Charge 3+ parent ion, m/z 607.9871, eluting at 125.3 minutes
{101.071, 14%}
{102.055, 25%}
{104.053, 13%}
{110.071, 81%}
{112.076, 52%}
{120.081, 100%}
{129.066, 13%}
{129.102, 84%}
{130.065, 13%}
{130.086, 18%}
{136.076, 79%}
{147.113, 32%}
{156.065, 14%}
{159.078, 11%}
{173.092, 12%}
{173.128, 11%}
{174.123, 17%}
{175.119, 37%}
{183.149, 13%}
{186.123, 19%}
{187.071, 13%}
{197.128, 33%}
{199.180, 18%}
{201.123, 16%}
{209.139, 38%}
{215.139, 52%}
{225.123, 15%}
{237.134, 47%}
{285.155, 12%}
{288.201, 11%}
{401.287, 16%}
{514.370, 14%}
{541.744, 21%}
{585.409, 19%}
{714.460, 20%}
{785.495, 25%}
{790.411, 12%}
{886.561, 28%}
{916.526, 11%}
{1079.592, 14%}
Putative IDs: {"EIDAEGKYMAEALLLR": "99%"}
PTMs: none
Calculated monoisotopic mass: 1820.9342 Da
Precursor error: +2.9 ppm
Explained intensity: 33%
Bonds covered: 10 of 15
Organism: Homo sapiens
Stretches of unproven order: E1-I2, D3-K7
Peaks accounted for:
  136.076 imm Y
  215.139 a2
  175.119 y1
  102.055 a1
  785.495 y7
  714.460 y6
  585.409 y5
  401.287 y3
  225.123 b2-H2O
  1079.592 y9
  514.370 y4
  104.053 imm M
  790.411 y14²⁺
  916.526 y8
  288.201 y2

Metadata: The sample analysed here came from Homo sapiens. Conditions of this sample: strain: primary erythroid progenitor (CFU-E) cells; material: whole cell lysate; clinical group: healthy donor; treatment: unstimulated, growth factor deprived; method: label-free LC-MS/MS, Q Exactive. The sample was digested using trypsin. Fragmentation was done with HCD.